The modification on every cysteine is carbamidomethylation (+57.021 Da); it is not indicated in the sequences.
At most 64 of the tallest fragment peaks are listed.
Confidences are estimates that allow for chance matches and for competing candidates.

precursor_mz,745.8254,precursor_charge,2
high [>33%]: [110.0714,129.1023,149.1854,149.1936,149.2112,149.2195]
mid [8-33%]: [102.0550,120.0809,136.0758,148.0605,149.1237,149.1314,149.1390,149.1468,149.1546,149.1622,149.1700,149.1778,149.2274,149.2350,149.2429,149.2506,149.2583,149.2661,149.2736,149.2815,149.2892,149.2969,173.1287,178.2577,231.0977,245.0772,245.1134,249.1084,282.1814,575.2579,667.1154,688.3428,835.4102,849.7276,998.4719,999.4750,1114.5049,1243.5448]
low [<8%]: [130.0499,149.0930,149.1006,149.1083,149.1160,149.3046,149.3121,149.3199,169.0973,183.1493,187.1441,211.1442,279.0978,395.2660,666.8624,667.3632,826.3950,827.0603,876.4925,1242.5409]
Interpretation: HGGPPELFYDETE
Estimated probability: 0.99
Competing matches: none
Elemental formula: C67H91N15O24
Intensity explained: 22%
Protein match: 18S rRNA (guanine-N(7))-methyltransferase (BUD23, O43709)
Location: 10-22
Precursor neutral mass: 1489.636 Da
Order not fixed by the main ion series: H1-E6, D10-E11
Explained peaks: 102.0550 [E immonium], 110.0714 [H immonium], 120.0809 [F immonium], 130.0499 [y1-18], 136.0758 [Y immonium], 148.0605 [y1], 231.0977 [y2-18], 249.1084 [y2], 575.2579 [b6], 688.3428 [b7], 835.4102 [b8], 998.4719 [b9], 1242.5409 [b11]

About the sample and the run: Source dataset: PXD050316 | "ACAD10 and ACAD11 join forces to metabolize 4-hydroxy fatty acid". Sample: Homo sapiens. The sample: material: cell lysate affinity pull-down; extract: anti-HA pull-down. Cleaved with Glu-C. Data were collected with HCD fragmentation on Orbitrap Fusion Lumos.